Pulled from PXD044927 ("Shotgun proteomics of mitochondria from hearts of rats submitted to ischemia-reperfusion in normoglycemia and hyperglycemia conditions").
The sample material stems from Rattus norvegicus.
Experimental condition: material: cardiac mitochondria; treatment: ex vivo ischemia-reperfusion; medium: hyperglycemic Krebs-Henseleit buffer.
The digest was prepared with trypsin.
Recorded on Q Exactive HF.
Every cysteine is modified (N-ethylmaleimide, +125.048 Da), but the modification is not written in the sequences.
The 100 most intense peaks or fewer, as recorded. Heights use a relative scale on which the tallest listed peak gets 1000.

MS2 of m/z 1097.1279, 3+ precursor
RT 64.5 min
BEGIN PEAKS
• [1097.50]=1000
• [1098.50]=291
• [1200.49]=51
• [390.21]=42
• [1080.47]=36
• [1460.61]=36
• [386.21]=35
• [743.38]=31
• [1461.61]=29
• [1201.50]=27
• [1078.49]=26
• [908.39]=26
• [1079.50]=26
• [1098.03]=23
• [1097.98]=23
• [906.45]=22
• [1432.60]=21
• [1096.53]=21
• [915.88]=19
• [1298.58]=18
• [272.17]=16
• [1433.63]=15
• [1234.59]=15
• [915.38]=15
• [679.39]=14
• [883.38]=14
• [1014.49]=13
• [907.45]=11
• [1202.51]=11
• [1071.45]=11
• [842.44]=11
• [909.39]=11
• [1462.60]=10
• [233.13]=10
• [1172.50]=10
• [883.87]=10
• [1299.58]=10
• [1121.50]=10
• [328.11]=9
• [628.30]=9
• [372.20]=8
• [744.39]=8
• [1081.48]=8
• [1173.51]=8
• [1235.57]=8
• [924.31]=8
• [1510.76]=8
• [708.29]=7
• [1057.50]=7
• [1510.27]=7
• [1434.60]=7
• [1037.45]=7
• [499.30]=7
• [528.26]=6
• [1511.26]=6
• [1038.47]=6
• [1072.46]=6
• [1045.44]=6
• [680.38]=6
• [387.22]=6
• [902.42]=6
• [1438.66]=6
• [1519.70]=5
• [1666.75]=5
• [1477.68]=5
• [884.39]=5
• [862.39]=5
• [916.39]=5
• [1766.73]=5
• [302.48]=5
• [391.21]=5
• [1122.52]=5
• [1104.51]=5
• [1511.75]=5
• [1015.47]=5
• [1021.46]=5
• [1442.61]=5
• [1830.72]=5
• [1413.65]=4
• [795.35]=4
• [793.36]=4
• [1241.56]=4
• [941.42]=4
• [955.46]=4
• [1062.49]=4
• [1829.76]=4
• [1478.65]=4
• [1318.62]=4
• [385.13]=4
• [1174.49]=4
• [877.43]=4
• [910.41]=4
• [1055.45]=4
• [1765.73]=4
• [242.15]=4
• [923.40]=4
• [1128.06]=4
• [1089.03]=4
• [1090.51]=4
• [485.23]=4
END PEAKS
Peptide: YNMRVEDYEPYPDDGM[Oxidation]GYGDYPM[Oxidation]LPNR - 99%
Chemical formula: C143H201N35O49S3
Theoretical neutral mass: 3288.3475 Da
Precursor error: +4.4 ppm
Share of listed intensity explained: 24%
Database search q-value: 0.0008
From protein: NADH dehydrogenase [ubiquinone] 1 beta subcomplex subunit 8, mitochondrial (Ndufb8, B2RYS8)
Assigned peaks:
1200.49 → b9
1460.61 → b11
386.21 → y3
743.38 → y6
1461.61 → b11 M+1
1201.50 → b9 M+1
1078.49 → y9
908.39 → b7
1079.50 → y9 M+1
906.45 → y7
1432.60 → y24-NH3++
915.88 → y16++ M+1
1298.58 → y11
1234.59 → y11-CH4SO
915.38 → y16++
679.39 → y6-CH4SO
1014.49 → y9-CH4SO
1202.51 → b9 M+2
1071.45 → b8
909.39 → b7 M+1
1462.60 → b11 M+2
1172.50 → a9
1299.58 → y11 M+1
328.11 → internal-PDD
372.20 → y6++
744.39 → y6 M+1
1173.51 → a9 M+1
499.30 → y4
1045.44 → y18++
387.22 → internal-MRV
1021.46 → y8
1442.61 → b11-H2O
793.36 → b6
1241.56 → y10
1829.76 → y16
385.13 → internal-PDDG